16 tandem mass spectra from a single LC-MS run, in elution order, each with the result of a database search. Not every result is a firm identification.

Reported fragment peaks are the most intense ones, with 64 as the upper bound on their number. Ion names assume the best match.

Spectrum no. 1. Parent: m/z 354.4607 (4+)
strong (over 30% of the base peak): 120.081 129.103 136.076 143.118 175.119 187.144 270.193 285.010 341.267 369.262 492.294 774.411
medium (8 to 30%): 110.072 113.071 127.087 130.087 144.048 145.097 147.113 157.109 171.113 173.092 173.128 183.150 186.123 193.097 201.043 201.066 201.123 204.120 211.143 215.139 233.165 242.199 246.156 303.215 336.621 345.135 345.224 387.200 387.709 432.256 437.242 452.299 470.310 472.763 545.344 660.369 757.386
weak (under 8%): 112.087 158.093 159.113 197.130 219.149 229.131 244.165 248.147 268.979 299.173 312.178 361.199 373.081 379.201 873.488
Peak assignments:
112.087,R-NH3 immonium
127.087,b2-NH3^2
157.109,y1-H2O
158.093,y1-NH3
175.119,y1
242.199,a2
270.193,b2
303.215,y2
341.267,a3
369.262,b3
379.201,y6-NH3^2
387.709,y6^2
432.256,y3
437.242,y7^2
452.299,b4-H2O
470.310,b4
472.763,y8^2
545.344,y4
660.369,y5
757.386,y6-NH3
774.411,y6
873.488,y7
Best candidate: RLVTAVNDIEKR as its M+1 isotope
Probability: 0.99
Not ruled out: none
PTMs: none | Share of listed intensity explained: 35% | Backbone bonds with an ion: 10 of 11 | Precursor neutral mass: 1413.814 Da (M+1 peak)

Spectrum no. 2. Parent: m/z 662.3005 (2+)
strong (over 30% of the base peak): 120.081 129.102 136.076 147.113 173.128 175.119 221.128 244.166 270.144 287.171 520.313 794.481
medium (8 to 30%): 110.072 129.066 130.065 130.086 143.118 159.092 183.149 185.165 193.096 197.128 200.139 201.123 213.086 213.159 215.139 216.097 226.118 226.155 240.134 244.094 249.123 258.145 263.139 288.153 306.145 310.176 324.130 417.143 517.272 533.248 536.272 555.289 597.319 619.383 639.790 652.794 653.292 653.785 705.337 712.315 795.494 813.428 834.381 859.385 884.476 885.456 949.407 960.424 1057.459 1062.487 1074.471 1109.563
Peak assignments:
120.081,F immonium
129.102,y1-H2O
130.086,y1-NH3
136.076,Y immonium
147.113,y1
221.128,a2
249.123,b2
310.176,y2
652.794,prec-H2O^2
653.292,prec-H2O^2+i
712.315,y6
859.385,y7
960.424,y8
1074.471,y9
Best candidate: TFNTFDGTEYK as its M+1 isotope
Probability: 0.95
Not ruled out: none
PTMs: none | Share of listed intensity explained: 37% | Backbone bonds with an ion: 6 of 10 | Precursor neutral mass: 1322.586 Da (M+1 peak)

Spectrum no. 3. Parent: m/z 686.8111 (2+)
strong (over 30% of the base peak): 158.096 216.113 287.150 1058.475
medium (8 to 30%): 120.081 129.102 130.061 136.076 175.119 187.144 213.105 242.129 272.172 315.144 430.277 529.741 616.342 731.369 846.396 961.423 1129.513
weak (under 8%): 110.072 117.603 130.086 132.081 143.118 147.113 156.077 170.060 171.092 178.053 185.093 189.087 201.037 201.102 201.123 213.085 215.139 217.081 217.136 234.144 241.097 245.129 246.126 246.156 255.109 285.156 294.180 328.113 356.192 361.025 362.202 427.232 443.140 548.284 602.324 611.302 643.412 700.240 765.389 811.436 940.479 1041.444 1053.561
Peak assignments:
120.081,F immonium
136.076,Y immonium
175.119,y1
602.324,y5
765.389,y6
Best candidate: FSENEYANELR as its M+1 isotope
Probability: 0.35
Not ruled out: none
Precursor neutral mass: 1371.608 Da (M+1 peak)

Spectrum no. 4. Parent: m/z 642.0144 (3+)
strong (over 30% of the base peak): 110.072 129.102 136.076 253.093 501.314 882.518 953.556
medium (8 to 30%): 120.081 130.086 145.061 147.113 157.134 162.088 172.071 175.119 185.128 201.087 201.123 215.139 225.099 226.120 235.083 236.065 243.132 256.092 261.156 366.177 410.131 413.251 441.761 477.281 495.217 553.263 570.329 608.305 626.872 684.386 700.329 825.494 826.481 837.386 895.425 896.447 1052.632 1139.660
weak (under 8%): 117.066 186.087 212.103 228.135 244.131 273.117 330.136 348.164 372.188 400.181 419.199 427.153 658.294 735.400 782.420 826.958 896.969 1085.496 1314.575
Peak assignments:
117.066,a2
145.061,b2
175.119,y1
226.120,int. AGP
228.135,int. VAG
256.092,b3-NH3
273.117,b3
330.136,b4
400.181,int. GNLD
413.251,y7^2
427.153,b5-NH3
441.761,y8^2
477.281,y9^2
501.314,y4
570.329,y11^2
626.872,y12^2
684.386,y13^2
825.494,y7
882.518,y8
953.556,y9
1052.632,y10
1139.660,y11
Best candidate: SGQGNLDISVAGPNIPTKR
Probability: 0.99
Not ruled out: none
PTMs: none | Share of listed intensity explained: 35% | Backbone bonds with an ion: 12 of 18 | Precursor neutral mass: 1923.021 Da | Specificity: one end was not made by the enzyme

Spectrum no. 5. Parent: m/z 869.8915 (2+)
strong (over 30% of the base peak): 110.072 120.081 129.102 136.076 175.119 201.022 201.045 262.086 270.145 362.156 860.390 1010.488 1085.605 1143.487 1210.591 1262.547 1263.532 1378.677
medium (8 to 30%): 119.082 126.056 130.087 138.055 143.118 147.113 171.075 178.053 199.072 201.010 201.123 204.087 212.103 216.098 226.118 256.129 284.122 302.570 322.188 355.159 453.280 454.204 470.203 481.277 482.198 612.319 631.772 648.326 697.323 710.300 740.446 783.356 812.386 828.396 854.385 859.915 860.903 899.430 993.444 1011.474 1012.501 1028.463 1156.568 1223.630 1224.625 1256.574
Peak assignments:
110.072,H immonium
120.081,F immonium
136.076,Y immonium
175.119,y1
212.103,b3-H2O
322.188,y2
454.204,a5
482.198,b5
697.323,y11^2
710.300,b7
860.390,prec-H2O^2
899.430,y7
1028.463,y8
1143.487,y9
1256.574,y10
Best candidate: GTADHLDEGVEYEFR as its M+1 isotope
Probability: 0.99
Not ruled out: none
PTMs: none | Share of listed intensity explained: 24% | Backbone bonds with an ion: 7 of 14 | Precursor neutral mass: 1737.768 Da (M+1 peak)

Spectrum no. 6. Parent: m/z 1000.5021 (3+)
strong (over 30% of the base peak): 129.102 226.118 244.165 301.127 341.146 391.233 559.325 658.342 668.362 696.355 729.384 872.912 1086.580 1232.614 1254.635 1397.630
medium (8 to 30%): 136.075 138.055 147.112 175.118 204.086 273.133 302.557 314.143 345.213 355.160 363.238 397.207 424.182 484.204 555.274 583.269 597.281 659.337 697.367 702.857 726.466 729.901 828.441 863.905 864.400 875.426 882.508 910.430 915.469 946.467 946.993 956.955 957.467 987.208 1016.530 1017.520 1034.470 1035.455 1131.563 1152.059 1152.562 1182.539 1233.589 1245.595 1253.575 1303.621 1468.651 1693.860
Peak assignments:
129.102,y1-H2O
147.112,y1
244.165,y2
341.146,int. PQD
345.213,y3
355.160,int. PEQ
391.233,int. VPPP
484.204,int. PEQE
559.325,int. PPPVPA
583.269,int. PEQEV
597.281,b5
658.342,y6
668.362,a6
696.355,b6
702.857,y14^2
729.384,y7
828.441,y8
863.905,y17-H2O^2
864.400,y17-NH3^2
872.912,y17^2
915.469,y9
956.955,y19^2
1016.530,y10
1086.580,b10
1131.563,y11
1152.059,y23^2
1152.562,y23^2+i
1232.614,y12
1303.621,y13
Best candidate: LPEQEVPPPVPAPQDTATDTSVAPSETPK as its M+1 isotope
Probability: 0.99
Not ruled out: none
PTMs: none | Share of listed intensity explained: 58% | Backbone bonds with an ion: 16 of 28 | Precursor neutral mass: 2998.484 Da (M+1 peak)

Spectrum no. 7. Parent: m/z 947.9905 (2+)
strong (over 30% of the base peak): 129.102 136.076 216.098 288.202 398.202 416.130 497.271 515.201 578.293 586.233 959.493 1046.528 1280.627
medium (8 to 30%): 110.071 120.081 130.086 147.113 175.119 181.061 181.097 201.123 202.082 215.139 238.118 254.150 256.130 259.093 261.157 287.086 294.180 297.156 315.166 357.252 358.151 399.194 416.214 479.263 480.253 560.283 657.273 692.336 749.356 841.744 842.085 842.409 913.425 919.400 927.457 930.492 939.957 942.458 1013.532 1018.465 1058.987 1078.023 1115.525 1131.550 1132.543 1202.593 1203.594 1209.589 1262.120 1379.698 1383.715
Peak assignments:
129.102,y1-H2O
130.086,y1-NH3
136.076,Y immonium
147.113,y1
201.123,int. SI
202.082,b2
215.139,int. IT
261.157,y2
297.156,b3-H2O
315.166,b3
398.202,b4-H2O
416.214,b4
479.263,int. PLGNP
480.253,y9^2
497.271,b5-H2O
578.293,y5
692.336,y6
749.356,y7
959.493,y9
1046.528,y10
1209.589,y11
1280.627,y12
1379.698,y13
Best candidate: NSITVVAYSPLGNPGYNK as its M+1 isotope
Probability: 0.99
Not ruled out: none
PTMs: none | Share of listed intensity explained: 47% | Backbone bonds with an ion: 13 of 17 | Precursor neutral mass: 1893.966 Da (M+1 peak)

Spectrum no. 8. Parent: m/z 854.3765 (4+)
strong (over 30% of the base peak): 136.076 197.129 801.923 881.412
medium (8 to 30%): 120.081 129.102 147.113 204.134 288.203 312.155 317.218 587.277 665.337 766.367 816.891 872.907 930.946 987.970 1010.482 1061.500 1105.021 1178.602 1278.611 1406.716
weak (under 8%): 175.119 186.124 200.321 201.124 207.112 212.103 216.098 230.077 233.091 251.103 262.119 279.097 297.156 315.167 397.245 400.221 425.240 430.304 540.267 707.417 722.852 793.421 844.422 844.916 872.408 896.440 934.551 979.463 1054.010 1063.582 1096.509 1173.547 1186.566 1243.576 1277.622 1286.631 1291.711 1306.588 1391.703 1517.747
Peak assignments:
120.081,F immonium
136.076,Y immonium
175.119,y1
216.098,int. NT
230.077,int. DN
251.103,a2
262.119,int. FN
279.097,b2
288.203,y2
400.221,y3-NH3
665.337,y11^2
722.852,y12^2
766.367,y13^2
816.891,y14^2
872.408,y15-H2O^2
872.907,y15-NH3^2
881.412,y15^2
930.946,y16^2
979.463,y17-NH3^2
987.970,y17^2
1061.500,y18^2
1096.509,y19-NH3^2
1105.021,y19^2
1243.576,y22^2
Best candidate: YDNDNTGFGGYSFNVETSDGFRHEQTGELR as its M+2 isotope
Probability: 0.90
Not ruled out: none
PTMs: none | Share of listed intensity explained: 42% | Backbone bonds with an ion: 13 of 29 | Precursor neutral mass: 3413.477 Da (M+2 peak)

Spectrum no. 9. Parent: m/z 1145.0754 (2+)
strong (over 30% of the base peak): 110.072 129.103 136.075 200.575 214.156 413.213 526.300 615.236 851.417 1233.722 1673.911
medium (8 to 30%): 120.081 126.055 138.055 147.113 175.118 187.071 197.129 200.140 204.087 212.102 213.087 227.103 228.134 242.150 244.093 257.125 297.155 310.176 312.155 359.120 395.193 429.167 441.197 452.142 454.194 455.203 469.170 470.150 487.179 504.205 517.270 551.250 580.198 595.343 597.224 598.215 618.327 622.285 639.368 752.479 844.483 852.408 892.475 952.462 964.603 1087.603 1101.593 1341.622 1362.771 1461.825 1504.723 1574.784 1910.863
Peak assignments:
110.072,H immonium
129.103,y1-H2O
147.113,y1
187.071,b2
213.087,int. PD
227.103,int. EP
244.093,b3
257.125,int. QQ
312.155,int. PDV
359.120,b4
413.213,y3
441.197,int. PDVE
469.170,b5-H2O
470.150,b5-NH3
487.179,b5
526.300,y4
595.343,int. PGDVII
597.224,b6-H2O
598.215,b6-NH3
615.236,b6
892.475,y16-H2O^2
1233.722,y11
1362.771,y12
1461.825,y13
1673.911,y15
Best candidate: GEGDQQPDVEPGDVIIILHEK as its M+1 isotope
Probability: 0.99
Not ruled out: none
PTMs: none | Share of listed intensity explained: 49% | Backbone bonds with an ion: 11 of 20 | Precursor neutral mass: 2288.136 Da (M+1 peak)

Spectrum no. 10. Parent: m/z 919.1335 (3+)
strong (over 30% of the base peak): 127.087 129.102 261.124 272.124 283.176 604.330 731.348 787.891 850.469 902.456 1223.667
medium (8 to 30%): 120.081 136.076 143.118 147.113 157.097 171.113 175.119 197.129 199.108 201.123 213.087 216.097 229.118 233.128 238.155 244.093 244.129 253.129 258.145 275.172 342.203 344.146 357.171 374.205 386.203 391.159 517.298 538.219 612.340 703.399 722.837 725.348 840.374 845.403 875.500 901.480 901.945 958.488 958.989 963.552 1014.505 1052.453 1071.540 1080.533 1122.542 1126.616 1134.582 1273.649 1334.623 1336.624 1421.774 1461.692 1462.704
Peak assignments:
120.081,F immonium
127.087,a1
129.102,y1-H2O
136.076,Y immonium
147.113,y1
258.145,y2-NH3
275.172,y2
283.176,b2
374.205,int. PYL
386.203,y3-H2O
517.298,y4
604.330,y5
612.340,y10^2
703.399,y6
850.469,y7
963.552,y8
1122.542,b10
1126.616,y9
1223.667,y10
1334.623,b12
1421.774,y12
Best candidate: (cam)-PKPVVQEGDDPDPTPYLFVSLEQK
Probability: 0.45
Not ruled out: PK(cam)PVVQEGDDPDPTPYLFVSLEQK, probability 0.15
Too few site-determining ions to place the modification firmly.
Precursor neutral mass: 2754.379 Da

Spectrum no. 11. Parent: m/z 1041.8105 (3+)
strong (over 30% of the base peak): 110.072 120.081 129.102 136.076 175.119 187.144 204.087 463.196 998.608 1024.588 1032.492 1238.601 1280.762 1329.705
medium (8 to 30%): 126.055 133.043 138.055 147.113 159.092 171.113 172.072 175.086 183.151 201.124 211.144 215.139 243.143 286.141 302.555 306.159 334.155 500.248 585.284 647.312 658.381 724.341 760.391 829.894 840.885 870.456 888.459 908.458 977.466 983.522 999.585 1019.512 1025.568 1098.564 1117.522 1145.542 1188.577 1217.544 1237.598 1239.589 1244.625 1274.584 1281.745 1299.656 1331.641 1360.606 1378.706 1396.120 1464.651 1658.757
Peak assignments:
129.102,y1-H2O
147.113,y1
159.092,W immonium
1238.601,y22^2
1274.584,b12
1658.757,b15-H2O
Best candidate: DNSSEISQGKLDSWEWDSGARDMSPVPK as its M+2 isotope
Probability: 0.45
Not ruled out: VEDRSVPNADVTSRPSDQDEDGPPQQER, probability 0.10
More than one peptide fits the precursor and some of the fragments.
Precursor neutral mass: 3122.410 Da (M+2 peak)

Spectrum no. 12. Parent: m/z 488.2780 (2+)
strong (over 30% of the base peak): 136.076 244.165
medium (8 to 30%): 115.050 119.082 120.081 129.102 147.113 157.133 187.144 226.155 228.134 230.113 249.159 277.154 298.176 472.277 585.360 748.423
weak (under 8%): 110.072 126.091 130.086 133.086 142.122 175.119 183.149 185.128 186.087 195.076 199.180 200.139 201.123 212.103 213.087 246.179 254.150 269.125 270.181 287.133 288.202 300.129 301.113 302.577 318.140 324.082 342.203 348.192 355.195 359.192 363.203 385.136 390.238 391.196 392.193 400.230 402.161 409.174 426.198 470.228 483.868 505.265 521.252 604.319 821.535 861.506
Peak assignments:
115.050,b1
129.102,y1-H2O
130.086,y1-NH3
136.076,Y immonium
147.113,y1
200.139,a2
213.087,int. DP
226.155,y2-H2O
228.134,b2
244.165,y2
249.159,int. LY-CO
277.154,int. LY
342.203,int. IID
359.192,y3
363.203,a3
390.238,int. LYI
391.196,b3
472.277,y4
505.265,int. YIID
585.360,y5
748.423,y6
861.506,y7
Best candidate: (carb)-ALYIIDPK
Probability: 0.90
Not ruled out: none
PTMs: carbamylation on the N-terminus | Share of listed intensity explained: 61% | Backbone bonds with an ion: 7 of 7 | Precursor neutral mass: 974.541 Da

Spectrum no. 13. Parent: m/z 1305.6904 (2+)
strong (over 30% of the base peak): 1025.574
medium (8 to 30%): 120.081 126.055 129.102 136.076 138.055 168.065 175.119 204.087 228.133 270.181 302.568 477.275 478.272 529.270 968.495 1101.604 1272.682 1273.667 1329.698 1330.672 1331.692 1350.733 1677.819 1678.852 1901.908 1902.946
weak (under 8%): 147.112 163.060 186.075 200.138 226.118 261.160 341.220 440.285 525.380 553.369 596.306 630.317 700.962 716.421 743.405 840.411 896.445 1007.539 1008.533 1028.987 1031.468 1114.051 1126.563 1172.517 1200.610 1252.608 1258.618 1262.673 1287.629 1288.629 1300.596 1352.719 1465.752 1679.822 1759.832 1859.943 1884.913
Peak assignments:
136.076,Y immonium
175.119,y1
226.118,int. PAG
270.181,b3
440.285,b5
529.270,y5
553.369,b6
630.317,y6
716.421,b7
743.405,y7
896.445,y17^2
1008.533,y10-NH3
1025.574,y10
1126.563,b11-NH3
1258.618,b12
1350.733,y13
1465.752,y14
1677.819,y16
Best candidate: GLVLGLYTNPDDPLDPGKLTPAGER as its M+2 isotope
Probability: 0.99
Not ruled out: none
PTMs: none | Share of listed intensity explained: 40% | Backbone bonds with an ion: 13 of 24 | Precursor neutral mass: 2609.366 Da (M+2 peak)

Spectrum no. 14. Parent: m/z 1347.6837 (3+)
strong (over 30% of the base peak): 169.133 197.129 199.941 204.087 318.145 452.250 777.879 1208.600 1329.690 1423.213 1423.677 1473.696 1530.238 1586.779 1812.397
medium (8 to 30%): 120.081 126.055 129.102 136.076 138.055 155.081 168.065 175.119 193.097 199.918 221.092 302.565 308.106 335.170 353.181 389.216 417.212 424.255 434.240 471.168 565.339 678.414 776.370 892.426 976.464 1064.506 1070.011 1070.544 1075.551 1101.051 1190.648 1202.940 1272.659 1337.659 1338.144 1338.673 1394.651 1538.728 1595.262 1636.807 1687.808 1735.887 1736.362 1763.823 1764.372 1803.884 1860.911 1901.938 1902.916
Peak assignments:
136.076,Y immonium
175.119,y1
193.097,a2
221.092,b2
318.145,b3
353.181,int. PGPT
389.216,a4
417.212,b4
452.250,int. PGPTV
776.370,y6
777.879,y13^2
892.426,y15^2
1337.659,y23^2
1394.651,y24^2
1423.213,y25^2
1473.696,y26^2
1530.238,y27^2
1586.779,y28^2
1803.884,y33-NH3^2
1812.397,y33^2
1901.938,y35-NH3^2
Best candidate: GYPVPGPTVILTGNGYTLLSQQTQPPQANRDENMQVR as its M+1 isotope
Probability: 0.90
Not ruled out: none
PTMs: none | Share of listed intensity explained: 40% | Backbone bonds with an ion: 13 of 36 | Precursor neutral mass: 4040.029 Da (M+1 peak)

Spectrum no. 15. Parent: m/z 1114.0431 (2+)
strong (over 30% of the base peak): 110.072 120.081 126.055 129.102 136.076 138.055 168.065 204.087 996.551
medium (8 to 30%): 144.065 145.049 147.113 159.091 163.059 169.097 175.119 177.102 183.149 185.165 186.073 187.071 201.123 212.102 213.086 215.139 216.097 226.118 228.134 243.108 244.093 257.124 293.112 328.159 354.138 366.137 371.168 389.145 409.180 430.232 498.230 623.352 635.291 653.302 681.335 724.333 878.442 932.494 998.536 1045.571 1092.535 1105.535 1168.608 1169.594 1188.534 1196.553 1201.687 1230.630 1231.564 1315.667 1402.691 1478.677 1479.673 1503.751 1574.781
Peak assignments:
110.072,H immonium
120.081,F immonium
136.076,Y immonium
175.119,y1
228.134,int. GVA
257.124,b3
328.159,b4
498.230,b6-H2O
623.352,y5
635.291,b7-H2O
653.302,b7
724.333,b8
996.551,y8
1105.535,prec-NH3^2
1168.608,y10
1315.667,y11
1402.691,y12
1503.751,y13
1574.781,y14
Best candidate: (carb)-GGVATSHATSFGDPYLSTLFR
Probability: 0.80
Not ruled out: none
Precursor neutral mass: 2226.072 Da

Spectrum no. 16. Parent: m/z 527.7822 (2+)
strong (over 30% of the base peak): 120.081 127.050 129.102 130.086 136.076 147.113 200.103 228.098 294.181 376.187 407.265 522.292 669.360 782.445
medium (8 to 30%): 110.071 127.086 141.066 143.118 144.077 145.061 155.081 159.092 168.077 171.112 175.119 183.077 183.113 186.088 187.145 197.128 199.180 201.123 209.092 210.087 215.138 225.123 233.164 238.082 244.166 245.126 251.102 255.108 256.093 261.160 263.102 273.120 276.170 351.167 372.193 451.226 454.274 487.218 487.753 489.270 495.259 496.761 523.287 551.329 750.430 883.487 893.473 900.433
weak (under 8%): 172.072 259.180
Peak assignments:
120.081,F immonium
129.102,y1-H2O
130.086,y1-NH3
144.077,a1
147.113,y1
172.072,b1
187.145,int. TL-CO
197.128,int. TL-H2O
215.138,int. TL
233.164,int. LF-CO
245.126,a2
255.108,b2-H2O
256.093,b2-NH3
261.160,int. LF
263.102,int. FD
273.120,b2
276.170,y2-H2O
294.181,y2
376.187,int. LFD
407.265,y3
489.270,int. LFDL
522.292,y4
669.360,y5
782.445,y6
883.487,y7
Best candidate: (cam)-NTLFDLFK
Probability: 0.90
Not ruled out: none
PTMs: carbamidomethylation on the N-terminus | Share of listed intensity explained: 57% | Backbone bonds with an ion: 7 of 7 | Precursor neutral mass: 1053.550 Da

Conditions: Source organism: Tenebrio molitor. The study profiles the proteomes of adult yellow mealworm gonads to follow reproductive ageing. Ovaries and testes were taken from one eclosion cohort at 1, 20 and 50 days after eclosion: newly emerged adults, peak oviposition and post-peak. Conditions of this sample: material: ovary; time: 1 days post-eclosion. The sample was digested using trypsin. For these measurements the instrument was Q Exactive HF and fragmentation was done by HCD.